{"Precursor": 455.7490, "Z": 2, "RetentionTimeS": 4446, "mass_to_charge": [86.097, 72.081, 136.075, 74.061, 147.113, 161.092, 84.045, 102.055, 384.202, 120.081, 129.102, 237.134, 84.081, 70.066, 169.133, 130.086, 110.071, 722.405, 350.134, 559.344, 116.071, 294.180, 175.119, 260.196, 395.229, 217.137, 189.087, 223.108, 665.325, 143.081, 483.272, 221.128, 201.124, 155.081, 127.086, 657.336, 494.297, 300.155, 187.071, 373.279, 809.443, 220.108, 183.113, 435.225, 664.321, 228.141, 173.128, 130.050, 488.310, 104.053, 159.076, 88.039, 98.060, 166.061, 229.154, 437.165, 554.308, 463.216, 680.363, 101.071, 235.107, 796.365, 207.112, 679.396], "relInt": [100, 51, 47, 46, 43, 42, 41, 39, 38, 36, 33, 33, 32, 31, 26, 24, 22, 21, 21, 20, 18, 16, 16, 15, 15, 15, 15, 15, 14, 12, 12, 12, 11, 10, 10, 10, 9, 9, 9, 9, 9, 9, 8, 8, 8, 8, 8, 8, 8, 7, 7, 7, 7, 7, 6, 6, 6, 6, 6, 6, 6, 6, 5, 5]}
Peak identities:
| m/z | ion |
|---|---|
| 147.113 | y1 |
| 260.196 | y2 |
| 373.279 | y3 |
| 488.310 | y4 |
| 559.344 | y5 |
| 722.405 | y6 |
| 809.443 | y7 |
| 189.087 | b2 |
| 129.102 | y1-H2O |
| 130.086 | y1-NH3 |
| 74.061 | a1 |
| 161.092 | a2 |
| 300.155 | int(ADI) |
| 350.134 | int(YAD) |
| 437.165 | int(SYAD) |
| 463.216 | int(YADI) |
| 84.081 | imm. K-NH3 |
| 86.097 | imm. L/I |
| 88.039 | imm. D |
| 136.075 | imm. Y |
Best hit: TSYADILK, high, 99%
Molecular formula: C41H67N9O14; Calculated mass: 909.4807 Da; Bonds covered: 7 of 7; Species: Mytilus edulis
Probably mixed in: VHFVAEGEVTFK [z=3] - b2 237.134, y2 294.180, b3 384.202, y3 395.229, b4 483.272, y4 494.297, b5 554.308, y6 680.363

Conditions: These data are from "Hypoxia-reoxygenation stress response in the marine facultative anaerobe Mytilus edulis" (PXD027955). Species: Mytilus edulis. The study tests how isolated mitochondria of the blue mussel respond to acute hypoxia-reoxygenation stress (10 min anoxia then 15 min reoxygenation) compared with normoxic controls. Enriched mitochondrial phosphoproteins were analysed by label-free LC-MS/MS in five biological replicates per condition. Conditions of this sample: material: digestive gland mitochondria; extract: phosphoprotein enrichment; treatment: hypoxia-reoxygenation (10 min anoxia, 15 min reoxygenation). Proteins were cut into peptides with trypsin. Mass spectrometer: Q Exactive.